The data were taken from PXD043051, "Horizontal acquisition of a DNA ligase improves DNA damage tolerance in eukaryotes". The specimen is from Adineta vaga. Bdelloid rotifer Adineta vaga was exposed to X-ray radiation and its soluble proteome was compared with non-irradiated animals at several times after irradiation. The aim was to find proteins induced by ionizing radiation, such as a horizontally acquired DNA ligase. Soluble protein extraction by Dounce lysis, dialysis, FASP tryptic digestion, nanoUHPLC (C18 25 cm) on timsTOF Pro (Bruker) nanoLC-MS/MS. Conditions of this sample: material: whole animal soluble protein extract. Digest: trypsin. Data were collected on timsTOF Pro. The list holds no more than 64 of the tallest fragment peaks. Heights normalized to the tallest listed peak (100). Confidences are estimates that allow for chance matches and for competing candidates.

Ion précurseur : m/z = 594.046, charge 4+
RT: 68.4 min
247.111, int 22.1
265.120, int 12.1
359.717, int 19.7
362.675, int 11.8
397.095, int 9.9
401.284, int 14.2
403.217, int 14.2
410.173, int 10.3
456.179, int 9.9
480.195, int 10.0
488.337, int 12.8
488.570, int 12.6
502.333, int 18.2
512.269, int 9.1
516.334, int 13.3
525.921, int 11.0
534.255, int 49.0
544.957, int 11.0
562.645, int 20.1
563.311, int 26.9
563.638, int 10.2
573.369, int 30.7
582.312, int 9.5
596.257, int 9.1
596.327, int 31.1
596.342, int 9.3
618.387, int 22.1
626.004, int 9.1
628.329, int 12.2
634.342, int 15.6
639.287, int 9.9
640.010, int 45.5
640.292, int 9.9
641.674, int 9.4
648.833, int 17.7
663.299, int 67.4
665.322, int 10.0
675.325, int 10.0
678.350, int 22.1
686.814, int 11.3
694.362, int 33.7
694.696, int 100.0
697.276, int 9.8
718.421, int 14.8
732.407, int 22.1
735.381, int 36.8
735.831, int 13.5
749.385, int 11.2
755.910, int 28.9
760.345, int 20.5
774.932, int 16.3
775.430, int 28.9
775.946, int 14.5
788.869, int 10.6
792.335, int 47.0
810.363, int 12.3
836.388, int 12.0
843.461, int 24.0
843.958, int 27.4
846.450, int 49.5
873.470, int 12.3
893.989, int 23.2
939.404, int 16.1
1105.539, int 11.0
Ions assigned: 401.284 -> y3+ | 502.333 -> y4+ | 573.369 -> y5+ | 774.932 -> y13++ | 843.461 -> y14++ | 562.645 -> y14+++ | 893.989 -> y15++ | 596.327 -> y15+++ | 640.010 -> y16+++ | 694.362 -> y17+++ | 456.179 -> b3+ | 718.421 -> y6-H2O+ | 359.717 -> y6-H2O++ | 686.814 -> b11-NH3++ | 760.345 -> b12-NH3++ | 810.363 -> b13-H2O++ | 265.120 -> a2+ | 775.430 -> y13++ iso1 | 843.958 -> y14++ iso1
Candidate sequences:
1. EYYMTHDVRPPFTYATLIR, probability 90%
Modified residues: none; Monoisotopic mass: 2372.1623 Da; Backbone bonds with an ion: 8 of 18; Order not shown by the fragments: E1-Y2, D7-Y14, L17-R19